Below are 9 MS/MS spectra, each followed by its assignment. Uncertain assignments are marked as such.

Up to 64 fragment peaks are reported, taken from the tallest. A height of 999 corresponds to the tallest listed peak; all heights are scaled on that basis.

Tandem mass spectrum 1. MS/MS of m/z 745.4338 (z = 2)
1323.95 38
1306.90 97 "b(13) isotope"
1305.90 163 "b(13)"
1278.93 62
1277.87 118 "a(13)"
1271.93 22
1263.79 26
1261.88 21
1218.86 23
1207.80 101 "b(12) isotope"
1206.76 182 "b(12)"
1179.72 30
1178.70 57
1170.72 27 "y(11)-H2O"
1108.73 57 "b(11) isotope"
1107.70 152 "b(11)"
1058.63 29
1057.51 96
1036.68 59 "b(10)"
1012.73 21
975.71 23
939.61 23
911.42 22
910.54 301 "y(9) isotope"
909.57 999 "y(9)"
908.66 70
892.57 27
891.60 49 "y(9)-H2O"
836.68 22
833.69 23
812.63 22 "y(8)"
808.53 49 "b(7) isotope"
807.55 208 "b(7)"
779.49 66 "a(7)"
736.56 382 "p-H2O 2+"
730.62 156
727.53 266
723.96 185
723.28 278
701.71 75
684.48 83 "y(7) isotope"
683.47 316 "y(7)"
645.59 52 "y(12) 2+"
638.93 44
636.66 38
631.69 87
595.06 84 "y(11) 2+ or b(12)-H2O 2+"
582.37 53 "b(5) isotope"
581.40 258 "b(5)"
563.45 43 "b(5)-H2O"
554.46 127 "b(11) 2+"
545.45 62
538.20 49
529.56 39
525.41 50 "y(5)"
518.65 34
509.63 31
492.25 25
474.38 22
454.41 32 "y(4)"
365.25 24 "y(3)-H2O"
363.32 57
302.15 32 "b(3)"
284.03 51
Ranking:
  SITLR[Label:13C(6)15N(4)]PEGTAAVVR[Label:13C(6)15N(4)] (prob. 0.98)

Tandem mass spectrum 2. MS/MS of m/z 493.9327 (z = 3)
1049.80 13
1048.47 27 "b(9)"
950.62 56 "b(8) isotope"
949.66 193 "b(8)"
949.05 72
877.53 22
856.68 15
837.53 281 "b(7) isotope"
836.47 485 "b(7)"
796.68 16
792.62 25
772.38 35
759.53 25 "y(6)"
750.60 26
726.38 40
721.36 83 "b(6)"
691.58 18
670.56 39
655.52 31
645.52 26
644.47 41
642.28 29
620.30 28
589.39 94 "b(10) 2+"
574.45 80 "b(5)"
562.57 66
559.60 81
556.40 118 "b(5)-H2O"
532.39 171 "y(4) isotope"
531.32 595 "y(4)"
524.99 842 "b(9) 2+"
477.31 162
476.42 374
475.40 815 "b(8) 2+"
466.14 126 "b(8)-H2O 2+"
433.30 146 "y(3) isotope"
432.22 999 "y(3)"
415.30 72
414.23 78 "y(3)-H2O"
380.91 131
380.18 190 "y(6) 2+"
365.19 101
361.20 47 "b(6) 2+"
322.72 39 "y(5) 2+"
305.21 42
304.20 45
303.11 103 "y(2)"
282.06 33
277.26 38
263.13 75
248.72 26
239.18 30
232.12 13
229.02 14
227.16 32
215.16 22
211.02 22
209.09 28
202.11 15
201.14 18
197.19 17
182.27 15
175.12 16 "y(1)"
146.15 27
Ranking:
  [Delta:H(2)C(2)]-ILYSAFDLVEQR (prob. 0.60)

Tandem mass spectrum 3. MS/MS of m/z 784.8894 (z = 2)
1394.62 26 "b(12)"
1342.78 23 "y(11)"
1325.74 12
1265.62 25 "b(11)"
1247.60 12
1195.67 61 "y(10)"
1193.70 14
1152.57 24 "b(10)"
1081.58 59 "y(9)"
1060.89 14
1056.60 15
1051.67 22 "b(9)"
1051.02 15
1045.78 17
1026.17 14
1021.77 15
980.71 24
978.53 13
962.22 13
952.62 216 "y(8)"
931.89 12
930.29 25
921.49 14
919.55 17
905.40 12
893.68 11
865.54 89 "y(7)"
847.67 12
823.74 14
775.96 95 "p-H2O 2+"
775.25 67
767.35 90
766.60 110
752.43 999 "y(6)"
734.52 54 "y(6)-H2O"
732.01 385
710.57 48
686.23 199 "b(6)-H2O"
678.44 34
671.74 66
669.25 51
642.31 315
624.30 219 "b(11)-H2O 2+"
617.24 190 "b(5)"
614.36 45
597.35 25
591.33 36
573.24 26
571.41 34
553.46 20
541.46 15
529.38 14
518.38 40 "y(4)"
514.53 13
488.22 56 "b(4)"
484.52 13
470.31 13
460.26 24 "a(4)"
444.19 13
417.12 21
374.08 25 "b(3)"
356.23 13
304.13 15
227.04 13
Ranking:
  [Delta:H(2)C(2)]-EAFNESIPHTIER (prob. 0.45)
  [Delta:H(2)C(2)]-EAFNESIPHTLER (prob. 0.45)
The sequence fits with Ile and with Leu.

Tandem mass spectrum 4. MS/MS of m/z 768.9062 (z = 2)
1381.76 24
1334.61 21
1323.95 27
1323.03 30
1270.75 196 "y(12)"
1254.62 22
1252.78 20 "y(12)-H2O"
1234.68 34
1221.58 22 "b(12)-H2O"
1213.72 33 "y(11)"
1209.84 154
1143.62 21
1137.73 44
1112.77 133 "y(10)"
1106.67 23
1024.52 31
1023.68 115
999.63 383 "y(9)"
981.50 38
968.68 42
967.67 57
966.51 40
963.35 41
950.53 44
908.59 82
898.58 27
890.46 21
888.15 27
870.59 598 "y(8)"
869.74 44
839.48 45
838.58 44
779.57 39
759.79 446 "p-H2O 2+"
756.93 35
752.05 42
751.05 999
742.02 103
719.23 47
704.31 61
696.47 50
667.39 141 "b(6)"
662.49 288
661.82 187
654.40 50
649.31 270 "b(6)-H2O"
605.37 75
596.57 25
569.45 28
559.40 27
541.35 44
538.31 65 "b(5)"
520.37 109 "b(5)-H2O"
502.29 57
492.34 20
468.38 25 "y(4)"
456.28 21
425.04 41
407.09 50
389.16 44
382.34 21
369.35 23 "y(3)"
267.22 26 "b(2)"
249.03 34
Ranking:
  EHGTIEPGTFVALR[Label:13C(6)15N(4)] (prob. 0.95)

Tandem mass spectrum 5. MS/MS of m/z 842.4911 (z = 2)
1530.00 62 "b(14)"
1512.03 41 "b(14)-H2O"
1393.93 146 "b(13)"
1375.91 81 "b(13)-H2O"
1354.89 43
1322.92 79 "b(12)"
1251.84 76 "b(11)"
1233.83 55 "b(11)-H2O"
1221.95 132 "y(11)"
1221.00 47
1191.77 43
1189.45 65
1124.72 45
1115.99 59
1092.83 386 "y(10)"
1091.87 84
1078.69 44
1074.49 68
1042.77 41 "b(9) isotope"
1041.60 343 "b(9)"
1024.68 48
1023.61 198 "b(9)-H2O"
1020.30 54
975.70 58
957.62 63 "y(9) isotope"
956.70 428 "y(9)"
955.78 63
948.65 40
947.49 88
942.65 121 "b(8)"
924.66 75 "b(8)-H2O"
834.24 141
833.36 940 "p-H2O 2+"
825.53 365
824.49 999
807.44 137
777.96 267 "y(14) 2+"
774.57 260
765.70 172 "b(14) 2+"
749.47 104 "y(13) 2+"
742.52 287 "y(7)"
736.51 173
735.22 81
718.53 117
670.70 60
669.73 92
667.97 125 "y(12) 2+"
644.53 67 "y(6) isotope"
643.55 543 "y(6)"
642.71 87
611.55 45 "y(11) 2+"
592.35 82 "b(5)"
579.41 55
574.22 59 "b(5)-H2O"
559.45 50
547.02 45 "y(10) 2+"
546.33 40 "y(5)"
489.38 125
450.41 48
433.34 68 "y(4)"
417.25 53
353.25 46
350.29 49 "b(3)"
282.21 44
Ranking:
  EGYLEK[Label:13C(6)15N(2)]DVVPIAAK[Label:13C(6)15N(2)]K[Label:13C(6)15N(2)] (prob. 0.99)

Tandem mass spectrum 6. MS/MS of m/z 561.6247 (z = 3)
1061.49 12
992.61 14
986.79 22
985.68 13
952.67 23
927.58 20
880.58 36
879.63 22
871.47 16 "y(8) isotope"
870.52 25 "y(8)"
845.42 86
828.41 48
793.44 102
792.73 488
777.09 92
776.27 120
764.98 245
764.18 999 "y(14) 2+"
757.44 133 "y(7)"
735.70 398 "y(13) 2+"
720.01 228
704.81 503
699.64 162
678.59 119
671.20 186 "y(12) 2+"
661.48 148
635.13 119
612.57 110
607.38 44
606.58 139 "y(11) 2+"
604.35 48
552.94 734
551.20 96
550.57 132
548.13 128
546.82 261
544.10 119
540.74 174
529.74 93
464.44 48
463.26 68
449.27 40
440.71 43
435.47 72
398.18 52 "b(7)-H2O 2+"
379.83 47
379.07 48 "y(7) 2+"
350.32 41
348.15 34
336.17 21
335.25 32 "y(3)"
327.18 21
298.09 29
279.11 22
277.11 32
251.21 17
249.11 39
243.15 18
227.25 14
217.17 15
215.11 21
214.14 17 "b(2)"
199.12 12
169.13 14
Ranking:
  [Carbamidomethyl]-VGEEVEIIGLHDTSK (prob. 0.45)
  VGEEVE[Carbamidomethyl]IIGLHDTSK (prob. 0.10)
  VGEE[Carbamidomethyl]VEIIGLHDTSK (prob. 0.05)
  VGEEVEIIGLH[Carbamidomethyl]DTSK (prob. 0.05)
Too few site-determining ions to place the modification firmly.

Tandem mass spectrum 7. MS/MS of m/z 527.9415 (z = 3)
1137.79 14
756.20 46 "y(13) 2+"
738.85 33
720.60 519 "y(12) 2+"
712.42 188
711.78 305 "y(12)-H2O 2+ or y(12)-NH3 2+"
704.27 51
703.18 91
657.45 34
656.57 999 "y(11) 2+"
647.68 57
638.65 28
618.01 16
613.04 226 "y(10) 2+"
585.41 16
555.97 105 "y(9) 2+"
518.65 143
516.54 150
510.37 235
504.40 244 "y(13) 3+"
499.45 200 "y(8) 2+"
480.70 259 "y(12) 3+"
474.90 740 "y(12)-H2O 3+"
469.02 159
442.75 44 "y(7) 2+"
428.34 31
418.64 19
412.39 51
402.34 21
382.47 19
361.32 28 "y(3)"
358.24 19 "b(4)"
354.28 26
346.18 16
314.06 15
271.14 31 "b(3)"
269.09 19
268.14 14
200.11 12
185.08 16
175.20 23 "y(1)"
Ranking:
  AAQSNLIH[Carbamidomethyl]SNKADR (prob. 0.55)
  AAQSNLIHSNK[Carbamidomethyl]ADR (prob. 0.10)
Too few site-determining ions to place the modification firmly.

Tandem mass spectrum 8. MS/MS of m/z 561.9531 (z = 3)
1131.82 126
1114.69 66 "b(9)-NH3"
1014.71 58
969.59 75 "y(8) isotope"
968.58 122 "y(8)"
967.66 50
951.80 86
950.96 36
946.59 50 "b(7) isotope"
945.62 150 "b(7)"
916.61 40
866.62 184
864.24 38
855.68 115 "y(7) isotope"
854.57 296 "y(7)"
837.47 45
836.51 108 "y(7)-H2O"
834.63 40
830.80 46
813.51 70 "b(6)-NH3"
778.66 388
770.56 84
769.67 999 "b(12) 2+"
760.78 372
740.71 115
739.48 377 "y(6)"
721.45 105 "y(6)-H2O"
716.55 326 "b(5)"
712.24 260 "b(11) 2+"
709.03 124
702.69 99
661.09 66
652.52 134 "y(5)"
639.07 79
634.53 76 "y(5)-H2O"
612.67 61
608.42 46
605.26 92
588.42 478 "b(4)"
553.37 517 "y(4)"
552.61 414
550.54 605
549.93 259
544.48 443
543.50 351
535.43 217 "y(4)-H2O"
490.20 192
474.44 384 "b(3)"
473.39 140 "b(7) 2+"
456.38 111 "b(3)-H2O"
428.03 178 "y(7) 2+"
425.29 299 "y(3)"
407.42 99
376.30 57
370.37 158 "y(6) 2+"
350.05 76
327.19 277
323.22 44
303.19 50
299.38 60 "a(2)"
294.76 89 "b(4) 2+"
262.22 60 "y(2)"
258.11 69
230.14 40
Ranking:
  [Carbamidomethyl]-RLFNQNDSVKYDK (prob. 0.70)

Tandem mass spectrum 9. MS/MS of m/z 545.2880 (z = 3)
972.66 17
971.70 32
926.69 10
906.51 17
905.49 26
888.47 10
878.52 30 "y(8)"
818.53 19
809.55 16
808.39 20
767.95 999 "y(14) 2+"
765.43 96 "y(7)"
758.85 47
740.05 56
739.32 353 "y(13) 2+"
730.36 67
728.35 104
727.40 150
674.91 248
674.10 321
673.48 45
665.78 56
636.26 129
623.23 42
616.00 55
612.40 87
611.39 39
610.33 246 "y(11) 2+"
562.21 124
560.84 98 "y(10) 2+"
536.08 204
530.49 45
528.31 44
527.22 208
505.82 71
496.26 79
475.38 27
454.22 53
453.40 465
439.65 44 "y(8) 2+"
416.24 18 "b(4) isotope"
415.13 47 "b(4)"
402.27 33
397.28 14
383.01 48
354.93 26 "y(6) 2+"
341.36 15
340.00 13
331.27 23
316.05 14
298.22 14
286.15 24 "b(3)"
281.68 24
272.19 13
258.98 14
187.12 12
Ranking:
  VGEEVEIIGLHDTSK[Label:13C(6)15N(2)] (prob. 0.99)

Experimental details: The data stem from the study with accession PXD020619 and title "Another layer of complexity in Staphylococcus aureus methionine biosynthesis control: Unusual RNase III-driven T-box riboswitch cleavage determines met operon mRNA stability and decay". The specimen is from Staphylococcus aureus subsp. aureus str. Newman. The peptides come from proteins digested with trypsin. Low-resolution MS/MS; allow 0.5 m/z on fragment masses.